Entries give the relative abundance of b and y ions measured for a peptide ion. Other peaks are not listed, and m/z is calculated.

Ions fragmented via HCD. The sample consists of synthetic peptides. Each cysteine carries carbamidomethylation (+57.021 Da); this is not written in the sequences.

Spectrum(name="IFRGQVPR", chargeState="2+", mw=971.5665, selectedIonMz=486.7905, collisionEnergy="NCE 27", peaks=[(175.1190,42,"y1"),(261.1598,13,"b2"),(272.1717,30,"y2"),(356.7143,14,"y6^2"),(371.2401,7,"y3"),(417.2609,28,"b3"),(430.2485,14,"y7^2"),(499.2987,5,"y4"),(556.3202,78,"y5"),(602.3409,17,"b5"),(701.4093,100,"b6"),(798.4621,28,"b7")])

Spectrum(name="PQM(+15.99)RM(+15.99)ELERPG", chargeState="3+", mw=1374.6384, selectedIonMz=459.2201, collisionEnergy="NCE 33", peaks=[(173.0921,59,"y2"),(226.1186,64,"b2"),(265.1312,9,"b4^2"),(329.1932,32,"y3"),(338.6489,5,"b5^2"),(373.1540,5,"b3"),(403.1702,18,"b6^2"),(458.2358,73,"y4"),(459.7122,5,"b7^2"),(502.2531,23,"y8^2"),(571.3198,50,"y5"),(639.8001,100,"y10^2"),(700.3624,23,"y6"),(847.3978,9,"y7")])

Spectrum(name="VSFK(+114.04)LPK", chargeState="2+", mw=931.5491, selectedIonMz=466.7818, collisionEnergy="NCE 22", peaks=[(147.1128,4,"y1"),(187.1077,44,"b2"),(244.1656,39,"y2"),(357.2496,17,"y3"),(373.7316,39,"y5^2"),(417.2476,27,"y6^2"),(576.3140,10,"b4"),(599.3875,30,"y4"),(689.3981,29,"b5"),(746.4559,100,"y5"),(786.4509,4,"b6"),(833.4880,94,"y6")])

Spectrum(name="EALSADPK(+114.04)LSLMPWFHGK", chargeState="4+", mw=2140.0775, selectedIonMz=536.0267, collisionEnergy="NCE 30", peaks=[(147.1128,2,"y1"),(201.0870,10,"b2"),(204.1343,4,"y2"),(314.1711,2,"b3"),(341.1932,12,"y3"),(386.2005,60,"y6^2"),(401.2031,1,"b4"),(451.7207,12,"y7^2"),(472.2402,1,"b5"),(488.2616,14,"y4"),(508.2628,1,"y8^2"),(518.9465,6,"y12^3"),(551.7787,4,"y9^2"),(587.2672,3,"b6"),(608.3208,5,"y10^2"),(609.9785,2,"y15^3"),(671.3522,1,"y17^3"),(674.3409,13,"y5"),(729.3897,2,"y11^2"),(771.3937,100,"y6"),(777.9161,26,"y12^2"),(835.4296,4,"y13^2"),(902.4341,11,"y7"),(914.4642,2,"y15^2"),(1015.5182,2,"y8"),(1102.5503,4,"y9")])

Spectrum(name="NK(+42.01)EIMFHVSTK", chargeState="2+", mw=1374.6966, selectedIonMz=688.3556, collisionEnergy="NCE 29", peaks=[(147.1128,9,"y1"),(248.1605,9,"y2"),(285.1557,87,"b2"),(286.1635,2,"y5^2"),(335.1925,28,"y3"),(414.1983,42,"b3"),(434.2609,13,"y4"),(527.2824,17,"b4"),(571.3198,25,"y5"),(631.3341,24,"y10^2"),(658.3229,7,"b5"),(718.3882,27,"y6"),(849.4287,56,"y7"),(942.4502,7,"b7"),(962.5128,53,"y8"),(1041.5186,14,"b8"),(1091.5554,100,"y9"),(1128.5507,6,"b9")])